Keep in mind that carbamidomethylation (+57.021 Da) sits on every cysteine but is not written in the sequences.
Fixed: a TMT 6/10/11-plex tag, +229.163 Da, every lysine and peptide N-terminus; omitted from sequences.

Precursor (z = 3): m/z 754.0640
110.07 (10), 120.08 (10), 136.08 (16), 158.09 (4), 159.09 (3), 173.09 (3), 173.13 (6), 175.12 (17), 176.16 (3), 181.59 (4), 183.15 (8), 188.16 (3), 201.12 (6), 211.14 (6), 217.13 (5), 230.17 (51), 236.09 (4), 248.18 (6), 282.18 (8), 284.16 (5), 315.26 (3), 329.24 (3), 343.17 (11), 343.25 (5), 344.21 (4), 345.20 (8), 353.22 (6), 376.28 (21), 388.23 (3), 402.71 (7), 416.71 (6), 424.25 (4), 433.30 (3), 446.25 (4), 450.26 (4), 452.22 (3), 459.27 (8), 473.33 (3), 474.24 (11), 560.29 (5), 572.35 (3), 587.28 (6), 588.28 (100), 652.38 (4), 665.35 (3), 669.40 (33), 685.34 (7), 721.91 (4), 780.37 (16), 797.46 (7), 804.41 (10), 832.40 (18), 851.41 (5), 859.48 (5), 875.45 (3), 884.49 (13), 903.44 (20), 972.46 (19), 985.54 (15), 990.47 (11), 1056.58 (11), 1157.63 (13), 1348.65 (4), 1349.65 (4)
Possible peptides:
#1 DENPFASLTATSQPIAAAAR (secure)
Modifications: only the fixed ones | Formula: C95[13C]4H159N26[15N]O33 | Theoretical neutral mass: 2259.1698 Da | Error: +0.2 ppm | Backbone bonds with an ion: 17 of 19 | Measured neutral mass: 2259.170 Da | Residues whose order the peaks leave open: none
Assigned peaks: {"y1": 175.12, "y4": 388.23, "y5": 459.27, "y6": 572.35, "y7": 669.40, "y8": 797.46, "y9": 884.49, "y10": 985.54, "y11": 1056.58, "y12": 1157.63, "b1": 345.20, "b2": 474.24, "b3": 588.28, "b4": 685.34, "b5": 832.40, "b6": 903.44, "b7": 990.47, "y1-NH3": 158.09, "y7-NH3": 652.38, "b7-H2O": 972.46, "a2": 446.25, "a3": 560.29, "a5": 804.41, "a6": 875.45, "int(TA)": 173.09, "int(SL-CO)": 173.13, "int(PI-CO)": 183.15, "int(SL)": 201.12, "int(PI)": 211.14, "int(PIA)": 282.18, "int(PIAA)": 353.22, "int(PIAAA)": 424.25, "imm(F)": 120.08, "intact tag": 230.17}

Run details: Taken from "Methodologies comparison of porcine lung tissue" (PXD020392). Taxonomy: Sus scrofa domesticus. Sample conditions: material: lung tissue; tmt mix: control and hydrogen sulfide inhalation lung samples; fraction: fraction 4. Digestion protease: trypsin. Fragment spectra were generated by HCD and measured on Orbitrap Fusion Lumos.